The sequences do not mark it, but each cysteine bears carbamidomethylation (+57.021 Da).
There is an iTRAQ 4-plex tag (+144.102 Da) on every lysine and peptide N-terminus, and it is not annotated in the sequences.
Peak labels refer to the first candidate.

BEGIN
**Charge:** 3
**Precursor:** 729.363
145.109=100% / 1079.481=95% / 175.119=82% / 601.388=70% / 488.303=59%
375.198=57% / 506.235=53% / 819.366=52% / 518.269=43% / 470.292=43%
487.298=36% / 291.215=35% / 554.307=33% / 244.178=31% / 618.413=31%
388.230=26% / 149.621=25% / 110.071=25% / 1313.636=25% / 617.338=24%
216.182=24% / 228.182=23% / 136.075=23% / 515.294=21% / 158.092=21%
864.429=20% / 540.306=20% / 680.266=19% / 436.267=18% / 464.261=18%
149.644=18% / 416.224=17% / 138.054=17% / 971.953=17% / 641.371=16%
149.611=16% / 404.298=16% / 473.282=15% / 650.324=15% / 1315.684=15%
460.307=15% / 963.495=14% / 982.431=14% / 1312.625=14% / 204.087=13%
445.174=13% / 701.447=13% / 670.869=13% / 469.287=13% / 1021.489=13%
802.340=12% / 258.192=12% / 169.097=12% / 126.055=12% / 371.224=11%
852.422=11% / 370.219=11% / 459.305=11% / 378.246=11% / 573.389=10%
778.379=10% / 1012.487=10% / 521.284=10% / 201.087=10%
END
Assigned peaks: 175.119 y1+ +R, 375.198 y3+ +AE, 819.366 y7+, 982.431 y8+ +Y, 1079.481 y9+ +P, 971.953 y16++, 244.178 b1+ +V, 464.261 b3+ +GY, 521.284 b4+ +G, 650.324 b5+ +E, 778.379 b6+ +Q, 554.307 b8++ +GK, 158.092 y1-NH3+, 802.340 y7-NH3+, 216.182 a1+, 436.267 a3+, 445.174 internal PMTD, 136.075 Y immonium, 145.109 whole tag
Shortlist:
  VGYGEQGKPYPMTDAER - 0.99
Modified residues: only the fixed ones
Molecular formula: C90[13C]6H148N24[15N]2O30S
Calculated monoisotopic mass: 2185.0717 Da
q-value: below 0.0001
Protein match: Polypeptide N-acetylgalactosaminyltransferase 10 (Galnt10, Q6P9S7)
Observed mass: 2185.067 Da

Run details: Species of origin: Mus musculus. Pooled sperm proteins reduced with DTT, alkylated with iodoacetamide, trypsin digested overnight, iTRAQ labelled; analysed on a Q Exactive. Sample conditions: material: sperm; itraq mix: Cmtm4 knockout and wild type. Proteolytic enzyme: trypsin. Measurements were performed with Q Exactive as the instrument.